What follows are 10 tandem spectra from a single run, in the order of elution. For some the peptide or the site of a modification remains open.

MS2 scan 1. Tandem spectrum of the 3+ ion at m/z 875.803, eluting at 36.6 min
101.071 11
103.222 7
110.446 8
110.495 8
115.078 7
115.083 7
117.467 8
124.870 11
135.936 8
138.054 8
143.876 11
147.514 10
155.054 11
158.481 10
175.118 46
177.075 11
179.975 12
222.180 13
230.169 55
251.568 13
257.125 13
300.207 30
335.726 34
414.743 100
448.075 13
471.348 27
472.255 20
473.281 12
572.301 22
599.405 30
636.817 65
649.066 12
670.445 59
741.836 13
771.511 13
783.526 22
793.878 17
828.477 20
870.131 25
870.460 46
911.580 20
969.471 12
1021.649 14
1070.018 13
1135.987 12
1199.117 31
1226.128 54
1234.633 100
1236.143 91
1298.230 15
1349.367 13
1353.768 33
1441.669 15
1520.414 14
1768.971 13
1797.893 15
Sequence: K[TMT6plex]IQALQQQADEAEDRAQGLQR, 65%; or [TMT6plex]-KIQALQQQADEAEDRAQGLQR, 35%
Too few site-determining ions to place the modification firmly.
From protein: Tropomyosin 4 (TPM4, A0ABI7YYA3); Taxon: Felis catus
Peak labels (top candidate): 414.74 [y7++] | 636.82 [y11++] | 670.45 [b4] | 230.17 [intact tag] | 1226.13 [b20++] | 870.46 [precursor-NH3+++ 13C] | 175.12 [y1] | 335.73 [b4++] | 1353.77 [b10] | 599.41 [b3] | 300.21 [b3++] | 471.35 [b2] | 870.13 [precursor-NH3+++] | 572.30 [y10++] | 783.53 [b5] | 472.26 [y8++] | 911.58 [b6] | 828.48 [y7] | 793.88 [y14++] | 1441.67 [y13-NH3] | 257.13 [internal QQ] | 969.47 [y17-H2O++] | 473.28 [y4] | 101.07 [Q immonium]

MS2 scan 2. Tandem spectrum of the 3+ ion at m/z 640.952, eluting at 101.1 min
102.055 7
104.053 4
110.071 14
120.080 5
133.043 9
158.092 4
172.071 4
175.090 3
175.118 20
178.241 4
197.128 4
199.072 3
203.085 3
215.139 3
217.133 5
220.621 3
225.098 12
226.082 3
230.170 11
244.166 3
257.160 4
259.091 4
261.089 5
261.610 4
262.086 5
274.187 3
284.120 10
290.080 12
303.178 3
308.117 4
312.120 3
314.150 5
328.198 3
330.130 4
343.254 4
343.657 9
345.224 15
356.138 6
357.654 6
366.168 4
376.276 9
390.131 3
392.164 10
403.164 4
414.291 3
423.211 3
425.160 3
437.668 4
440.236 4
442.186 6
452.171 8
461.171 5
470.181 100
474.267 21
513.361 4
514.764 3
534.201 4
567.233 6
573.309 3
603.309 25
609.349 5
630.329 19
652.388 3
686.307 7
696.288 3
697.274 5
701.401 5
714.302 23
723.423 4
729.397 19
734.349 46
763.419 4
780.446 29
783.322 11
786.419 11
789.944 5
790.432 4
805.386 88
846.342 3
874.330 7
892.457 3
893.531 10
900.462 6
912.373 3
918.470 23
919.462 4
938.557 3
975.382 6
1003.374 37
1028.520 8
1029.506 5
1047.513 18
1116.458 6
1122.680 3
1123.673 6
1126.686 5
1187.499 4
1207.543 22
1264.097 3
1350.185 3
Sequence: HSMNPFC[Carbamidomethyl]EIAMEEAVR, 99%
Modifications: carbamidomethylation on C7; From protein: Electron transfer flavoprotein subunit beta (Etfb, M3VZA6); Taxon: Felis catus
Peak labels: 470.18 [b4] | 805.39 [y7] | 734.35 [y6] | 1003.37 [b8] | 603.31 [y5] | 714.30 [b6] | 918.47 [y8] | 1207.54 [y10] | 474.27 [y4] | 175.12 [y1] | 1047.51 [y9] | 345.22 [y3] | 110.07 [H immonium] | 225.10 [b2] | 290.08 [internal C[Carbamidomethyl]E] | 284.12 [b5++] | 133.04 [C(cam) immonium] | 452.17 [b4-H2O] | 102.06 [E immonium] | 686.31 [a6] | 874.33 [b7] | 567.23 [b5] | 900.46 [y8-H2O] | 356.14 [b3] | 357.65 [b6++] | 975.38 [a8] | 1116.46 [b9] | 442.19 [a4] | 261.09 [internal ME] | 461.17 [internal AMEE] | 262.09 [internal C[Carbamidomethyl]E-CO] | 120.08 [F immonium] | 697.27 [b6-NH3] | 1029.51 [y9-H2O] | 330.13 [internal EEA] | 104.05 [M immonium] | 158.09 [y1-NH3] | 259.09 [internal EE] | 437.67 [b7++] | 403.16 [internal C[Carbamidomethyl]EI] | 257.16 [y2-NH3] | 1187.50 [b10] | 534.20 [internal PFC[Carbamidomethyl]E] | 175.09 [internal AM-CO] | 390.13 [internal MEE] | 274.19 [y2] | 328.20 [y3-NH3] | 203.09 [internal AM] | 696.29 [b6-H2O] | 846.34 [a7] | 312.12 [internal EEA-H2O]

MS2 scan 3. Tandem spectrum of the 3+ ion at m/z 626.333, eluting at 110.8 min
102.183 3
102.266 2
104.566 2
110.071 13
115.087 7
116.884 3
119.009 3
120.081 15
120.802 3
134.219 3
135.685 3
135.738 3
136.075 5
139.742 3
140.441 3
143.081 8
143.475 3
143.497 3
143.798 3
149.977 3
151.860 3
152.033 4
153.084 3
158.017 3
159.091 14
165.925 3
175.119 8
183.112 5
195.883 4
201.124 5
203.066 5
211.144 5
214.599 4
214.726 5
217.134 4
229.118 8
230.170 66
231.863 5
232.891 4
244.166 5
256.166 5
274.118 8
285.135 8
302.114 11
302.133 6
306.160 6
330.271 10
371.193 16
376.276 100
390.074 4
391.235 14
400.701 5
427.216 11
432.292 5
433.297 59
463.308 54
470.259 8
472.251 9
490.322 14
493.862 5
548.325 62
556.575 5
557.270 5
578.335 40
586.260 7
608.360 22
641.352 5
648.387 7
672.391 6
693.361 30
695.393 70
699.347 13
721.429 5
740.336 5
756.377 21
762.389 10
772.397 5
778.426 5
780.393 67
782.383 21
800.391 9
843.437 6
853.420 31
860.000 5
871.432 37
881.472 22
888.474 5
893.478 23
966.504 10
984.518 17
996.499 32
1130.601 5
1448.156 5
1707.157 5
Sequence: FHTEALTALLSDDSK[TMT6plex], 99%
Modifications: a TMT 6/10/11-plex tag on K15; From protein: Eukaryotic peptide chain release factor subunit 1 (ETF1, A0ABI7ZB58); Taxon: Felis catus
Peak labels: 376.28 [y1] | 780.39 [y5] | 230.17 [intact tag] | 463.31 [y2] | 578.34 [y3] | 871.43 [b8] | 853.42 [b8-H2O] | 693.36 [y4] | 893.48 [y6] | 782.38 [b7-H2O] | 984.52 [b9] | 120.08 [F immonium] | 110.07 [H immonium] | 699.35 [b6] | 427.22 [b8-H2O++] | 966.50 [b9-H2O] | 762.39 [y5-H2O] | 800.39 [b7] | 285.14 [b2] | 586.26 [b5] | 302.13 [internal TEA] | 843.44 [a8] | 772.40 [a7] | 400.70 [b7++] | 203.07 [internal SD] | 183.11 [internal LS-H2O] | 201.12 [internal LS]

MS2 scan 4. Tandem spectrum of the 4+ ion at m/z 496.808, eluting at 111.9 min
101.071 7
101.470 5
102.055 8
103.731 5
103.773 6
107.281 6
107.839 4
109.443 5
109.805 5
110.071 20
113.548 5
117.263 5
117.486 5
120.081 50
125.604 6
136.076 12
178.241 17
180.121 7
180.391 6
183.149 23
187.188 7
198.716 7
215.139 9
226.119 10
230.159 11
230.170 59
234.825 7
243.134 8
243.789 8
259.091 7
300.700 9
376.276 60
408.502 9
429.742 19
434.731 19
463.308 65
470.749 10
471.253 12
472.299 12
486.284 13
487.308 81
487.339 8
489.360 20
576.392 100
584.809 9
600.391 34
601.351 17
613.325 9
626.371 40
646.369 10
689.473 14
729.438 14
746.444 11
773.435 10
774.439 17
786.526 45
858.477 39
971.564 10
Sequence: K[TMT6plex]ELEEIVQPIISK[TMT6plex], 90%; or [TMT6plex]-KELEEIVQPIISK[TMT6plex], 5%
Too few site-determining ions to place the modification firmly.
Modifications: a TMT 6/10/11-plex tag on K1 and a TMT 6/10/11-plex tag on K13; From protein: 78 kDa glucose-regulated protein (HSPA5, A0ABI7ZXH2); Taxon: Felis catus
Peak labels (top candidate): 576.39 [y3] | 487.31 [b2] | 463.31 [y2] | 376.28 [y1] | 230.17 [intact tag] | 786.53 [y5] | 858.48 [b5] | 600.39 [b3] | 429.74 [b5++] | 729.44 [b4] | 689.47 [y4] | 486.28 [b6++] | 971.56 [b6] | 226.12 [internal QP] | 300.70 [b3++] | 215.14 [internal EL-CO] | 102.06 [E immonium] | 243.13 [internal EL] | 259.09 [internal EE] | 101.07 [Q immonium]

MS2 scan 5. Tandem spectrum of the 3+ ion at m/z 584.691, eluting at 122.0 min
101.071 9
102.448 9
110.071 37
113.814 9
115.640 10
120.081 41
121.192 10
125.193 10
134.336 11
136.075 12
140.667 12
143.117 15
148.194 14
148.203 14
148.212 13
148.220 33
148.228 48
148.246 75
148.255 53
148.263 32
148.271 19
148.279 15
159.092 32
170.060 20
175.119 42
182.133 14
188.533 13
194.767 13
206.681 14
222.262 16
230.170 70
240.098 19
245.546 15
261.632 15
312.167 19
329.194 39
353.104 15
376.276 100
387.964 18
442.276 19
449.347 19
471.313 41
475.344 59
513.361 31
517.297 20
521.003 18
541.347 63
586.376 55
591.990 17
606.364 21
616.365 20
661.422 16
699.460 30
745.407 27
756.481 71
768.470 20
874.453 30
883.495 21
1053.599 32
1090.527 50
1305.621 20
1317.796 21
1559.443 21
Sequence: K[TMT6plex]DLIGIDNLVIPGR, 90%; or [TMT6plex]-KDLIGIDNLVIPGR, 5%
Too few site-determining ions to place the modification firmly.
Modifications: a TMT 6/10/11-plex tag on K1; From protein: FERM, ARHGEF and pleckstrin domain-containing protein 1 (FARP1, A0ABI7YJ78); Taxon: Felis catus
Peak labels (top candidate): 756.48 [b5] | 230.17 [intact tag] | 541.35 [y5] | 586.38 [b3] | 175.12 [y1] | 329.19 [y3] | 1053.60 [y10] | 699.46 [b4] | 883.50 [y8] | 606.36 [b9++] | 768.47 [y7] | 312.17 [y3-NH3] | 442.28 [y4]

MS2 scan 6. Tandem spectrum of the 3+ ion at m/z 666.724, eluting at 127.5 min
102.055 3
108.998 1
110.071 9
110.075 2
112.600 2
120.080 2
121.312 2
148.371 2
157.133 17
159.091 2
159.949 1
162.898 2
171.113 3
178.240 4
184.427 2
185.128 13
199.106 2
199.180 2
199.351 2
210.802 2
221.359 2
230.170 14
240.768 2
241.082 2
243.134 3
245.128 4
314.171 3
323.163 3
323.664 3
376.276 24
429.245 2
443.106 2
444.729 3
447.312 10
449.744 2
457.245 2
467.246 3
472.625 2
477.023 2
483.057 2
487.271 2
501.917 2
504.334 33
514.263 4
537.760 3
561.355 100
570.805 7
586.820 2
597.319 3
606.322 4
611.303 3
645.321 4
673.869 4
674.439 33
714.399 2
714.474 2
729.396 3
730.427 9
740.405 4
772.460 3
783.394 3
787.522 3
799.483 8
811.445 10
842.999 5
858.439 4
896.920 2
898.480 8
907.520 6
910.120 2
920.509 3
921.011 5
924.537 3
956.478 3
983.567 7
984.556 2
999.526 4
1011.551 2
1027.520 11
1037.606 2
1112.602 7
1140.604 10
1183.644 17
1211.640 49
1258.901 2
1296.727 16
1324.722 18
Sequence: ALESPERPFLAILGGAK[TMT6plex], 99%
Modifications: a TMT 6/10/11-plex tag on K17; From protein: Phosphoglycerate kinase (PGK1, A0ABI7VS88); Taxon: Felis catus
Peak labels: 561.36 [y4] | 1211.64 [b11] | 504.33 [y3] | 674.44 [y5] | 376.28 [y1] | 1324.72 [b12] | 157.13 [a2] | 1183.64 [a11] | 1296.73 [a12] | 230.17 [intact tag] | 185.13 [b2] | 1027.52 [b9] | 1140.60 [b10] | 447.31 [y2] | 799.48 [y13++] | 1112.60 [a10] | 570.81 [b10++] | 907.52 [y15++] | 843.00 [y14++] | 606.32 [b11++] | 740.41 [internal PERPFL] | 514.26 [b9++] | 245.13 [internal PF] | 999.53 [a9] | 171.11 [internal LG] | 597.32 [b11-H2O++] | 102.06 [E immonium] | 787.52 [y6] | 314.17 [b3] | 783.39 [b7] | 243.13 [internal LE] | 120.08 [F immonium]

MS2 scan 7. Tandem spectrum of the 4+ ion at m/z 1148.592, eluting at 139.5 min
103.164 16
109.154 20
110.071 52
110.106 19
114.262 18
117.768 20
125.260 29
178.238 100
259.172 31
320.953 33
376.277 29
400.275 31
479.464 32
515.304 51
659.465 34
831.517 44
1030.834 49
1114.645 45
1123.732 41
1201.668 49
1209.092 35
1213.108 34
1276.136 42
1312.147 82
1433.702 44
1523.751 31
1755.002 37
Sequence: [TMT6plex]-AVDNQVYVATASPARDDQASYVAWGHSTVVSPWGDVLAK[TMT6plex] as its M+2 isotope, 50%; or [TMT6plex]-AVDN[Deamidated]QVYVATASPARDDQASYVAWGHSTVVSPWGDVLAK[TMT6plex] as its M+1 isotope, 5%; or none of these, 45%
A deamidated peptide is hard to tell from a heavier isotope of the unmodified one.
Peak labels (top candidate): 110.07 [H immonium] | 515.30 [b3] | 1201.67 [y9] | 1114.65 [y8] | 831.52 [y6] | 1276.14 [b22++] | 659.47 [y4] | 400.28 [b2] | 376.28 [y1]

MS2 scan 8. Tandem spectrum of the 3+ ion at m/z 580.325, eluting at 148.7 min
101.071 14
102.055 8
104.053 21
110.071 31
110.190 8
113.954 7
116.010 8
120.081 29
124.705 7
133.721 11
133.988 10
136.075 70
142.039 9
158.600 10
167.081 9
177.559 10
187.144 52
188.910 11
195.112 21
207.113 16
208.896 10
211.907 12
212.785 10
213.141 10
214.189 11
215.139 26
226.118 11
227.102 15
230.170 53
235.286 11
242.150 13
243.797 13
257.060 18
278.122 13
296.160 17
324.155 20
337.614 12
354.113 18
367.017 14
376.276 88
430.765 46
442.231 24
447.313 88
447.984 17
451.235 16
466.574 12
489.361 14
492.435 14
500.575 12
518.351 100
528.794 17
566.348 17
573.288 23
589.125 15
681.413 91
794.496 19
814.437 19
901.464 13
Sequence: TLAESALQMLYAAK[TMT6plex], 99%
Modifications: a TMT 6/10/11-plex tag on K14; From protein: Talin 2 (TLN2, A0ABI7ZL41); Taxon: Felis catus
Peak labels: 518.35 [y3] | 681.41 [y4] | 447.31 [y2] | 376.28 [y1] | 136.08 [Y immonium] | 230.17 [intact tag] | 187.14 [a2] | 215.14 [b2] | 573.29 [b6] | 104.05 [M immonium] | 814.44 [b8] | 794.50 [y5] | 101.07 [Q immonium] | 242.15 [internal LQ] | 102.06 [E immonium]

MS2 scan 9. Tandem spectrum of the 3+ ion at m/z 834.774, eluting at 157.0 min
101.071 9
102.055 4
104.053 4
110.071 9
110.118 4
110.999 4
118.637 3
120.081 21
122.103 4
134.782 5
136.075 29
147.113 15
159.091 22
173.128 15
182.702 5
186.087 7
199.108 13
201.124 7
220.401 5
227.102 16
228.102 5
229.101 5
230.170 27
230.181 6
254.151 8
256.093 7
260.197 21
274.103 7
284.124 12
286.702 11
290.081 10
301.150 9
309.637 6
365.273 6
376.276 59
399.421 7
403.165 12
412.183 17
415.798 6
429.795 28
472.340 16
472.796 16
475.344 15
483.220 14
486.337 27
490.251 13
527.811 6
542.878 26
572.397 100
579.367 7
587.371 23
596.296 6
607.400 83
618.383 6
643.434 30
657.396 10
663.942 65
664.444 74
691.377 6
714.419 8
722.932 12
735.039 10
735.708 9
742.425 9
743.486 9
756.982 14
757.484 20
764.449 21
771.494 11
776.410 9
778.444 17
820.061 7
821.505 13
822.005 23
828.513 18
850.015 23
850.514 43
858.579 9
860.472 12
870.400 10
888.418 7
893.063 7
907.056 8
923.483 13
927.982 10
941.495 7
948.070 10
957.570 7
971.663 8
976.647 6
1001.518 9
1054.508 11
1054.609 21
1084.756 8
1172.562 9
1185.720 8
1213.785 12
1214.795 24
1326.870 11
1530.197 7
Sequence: DGTVLC[Carbamidomethyl]ELINGLYPEGQAPVK[TMT6plex], 99%
Modifications: carbamidomethylation on C6 and a TMT 6/10/11-plex tag on K21; From protein: Transgelin (TAGLN2, A0ABI7XMM5); Taxon: Felis catus
Peak labels: 572.40 [y3] | 376.28 [y1] | 643.43 [y4] | 136.08 [Y immonium] | 230.17 [intact tag] | 1054.61 [y8] | 828.51 [y6] | 412.18 [internal PEGQ] | 475.34 [y2] | 483.22 [internal PEGQA] | 284.12 [internal PEG] | 403.17 [internal LC[Carbamidomethyl]E] | 771.49 [y5] | 286.70 [y3++] | 870.40 [b8-H2O] | 101.07 [Q immonium] | 1172.56 [b11] | 888.42 [b8] | 256.09 [b3-H2O] | 274.10 [b3] | 527.81 [y8++] | 102.06 [E immonium]

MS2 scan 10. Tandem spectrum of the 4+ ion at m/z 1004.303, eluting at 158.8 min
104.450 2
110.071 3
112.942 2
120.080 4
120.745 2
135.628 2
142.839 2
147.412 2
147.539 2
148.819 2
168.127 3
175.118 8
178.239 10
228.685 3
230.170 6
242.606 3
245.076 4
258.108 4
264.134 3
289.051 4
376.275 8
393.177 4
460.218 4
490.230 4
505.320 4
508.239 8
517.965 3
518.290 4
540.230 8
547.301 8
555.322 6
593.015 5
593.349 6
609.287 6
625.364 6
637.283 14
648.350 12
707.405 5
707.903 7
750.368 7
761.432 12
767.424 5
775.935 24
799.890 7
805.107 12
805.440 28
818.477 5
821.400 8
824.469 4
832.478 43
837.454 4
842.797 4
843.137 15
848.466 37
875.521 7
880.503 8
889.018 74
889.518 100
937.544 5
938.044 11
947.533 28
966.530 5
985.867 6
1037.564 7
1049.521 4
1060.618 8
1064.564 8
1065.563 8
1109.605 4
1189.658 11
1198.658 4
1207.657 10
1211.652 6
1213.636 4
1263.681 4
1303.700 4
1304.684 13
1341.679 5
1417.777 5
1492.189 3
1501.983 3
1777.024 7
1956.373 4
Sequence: [TMT6plex]-VLENTFRPQVHLLPPPSEELALN[Deamidated]ELVSLTC[Carbamidomethyl]LVR, 40%; or none of these, 60%
Peak labels: 889.52 [b13++ 13C] | 889.02 [b13++] | 832.48 [b12++] | 848.47 [y7] | 947.53 [y8] | 805.44 [b19+++ 13C] | 775.94 [b11++] | 637.28 [internal PPPSEE] | 1304.68 [y11] | 805.11 [b19+++] | 761.43 [y6] | 648.35 [y5] | 1189.66 [y10] | 938.04 [b14++ 13C] | 547.30 [y4] | 880.50 [b13-NH3++] | 508.24 [internal PPPSE] | 540.23 [internal PPSEE] | 175.12 [y1] | 1060.62 [y9] | 707.90 [b10++ 13C] | 1777.02 [b13] | 593.35 [b13+++ 13C] | 230.17 [intact tag] | 625.36 [b14+++] | 555.32 [b12+++] | 937.54 [b14++] | 767.42 [b11-NH3++] | 593.02 [b13+++] | 1417.78 [y12] | 707.41 [b10++] | 245.08 [internal N[Deamidated]E] | 842.80 [b20+++] | 120.08 [F immonium] | 110.07 [H immonium]

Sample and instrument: The sample is from Felis catus. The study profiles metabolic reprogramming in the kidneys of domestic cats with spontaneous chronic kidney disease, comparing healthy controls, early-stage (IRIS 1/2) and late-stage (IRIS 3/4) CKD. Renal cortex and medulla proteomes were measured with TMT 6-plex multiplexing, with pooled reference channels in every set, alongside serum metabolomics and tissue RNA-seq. The proteins were cleaved with trypsin. The mass spectrometer used for acquisition was Orbitrap Fusion Lumos.